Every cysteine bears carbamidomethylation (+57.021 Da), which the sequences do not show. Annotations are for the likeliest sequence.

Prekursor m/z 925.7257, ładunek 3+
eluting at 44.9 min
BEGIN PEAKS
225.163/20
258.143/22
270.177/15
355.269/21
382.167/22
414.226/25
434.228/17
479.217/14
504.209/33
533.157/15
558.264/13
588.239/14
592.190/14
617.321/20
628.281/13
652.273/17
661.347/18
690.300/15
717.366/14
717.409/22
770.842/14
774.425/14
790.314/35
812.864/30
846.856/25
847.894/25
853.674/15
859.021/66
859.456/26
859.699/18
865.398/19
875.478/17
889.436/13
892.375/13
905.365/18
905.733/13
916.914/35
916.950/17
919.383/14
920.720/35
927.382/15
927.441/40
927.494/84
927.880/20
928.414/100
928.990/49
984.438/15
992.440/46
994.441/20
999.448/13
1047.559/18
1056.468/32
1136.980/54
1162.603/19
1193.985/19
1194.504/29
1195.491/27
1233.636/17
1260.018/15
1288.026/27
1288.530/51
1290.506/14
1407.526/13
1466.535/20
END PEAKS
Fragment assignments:
661.347 y5
774.425 y6
875.478 y7
1162.603 y9
1233.636 y10
617.321 y10(2+)
717.366 y12(2+)
847.894 y14(2+)
992.440 y16(2+)
1056.468 y17(2+)
1193.985 y19(2+)
1288.026 y21(2+)
859.021 y21(3+)
258.143 b3
504.209 b5
1288.530 y21(2+)+i
Best match: TVGMDCQECTCEAATWTLTCRPK (99%)
Monoisotopic mass: 2774.1591 Da | Intensity explained: 28% | Backbone bonds with an ion: 13 of 22 | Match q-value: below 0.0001 | Source protein: Mucin-5AC (MUC5AC, P98088) | Protein positions: 5291-5313 | Species: Homo sapiens | Measured neutral mass: 2774.155 Da | Stretches of unproven order: T1-V2, E8-C9, T10-C11, E12-A13, T15-W16, T19-K23

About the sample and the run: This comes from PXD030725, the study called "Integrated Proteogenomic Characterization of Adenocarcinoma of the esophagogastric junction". The sample under study is from Homo sapiens. Sample details: material: esophagogastric junction tissue. Proteins were digested with trypsin. The experiment used autoflex as its mass spectrometer.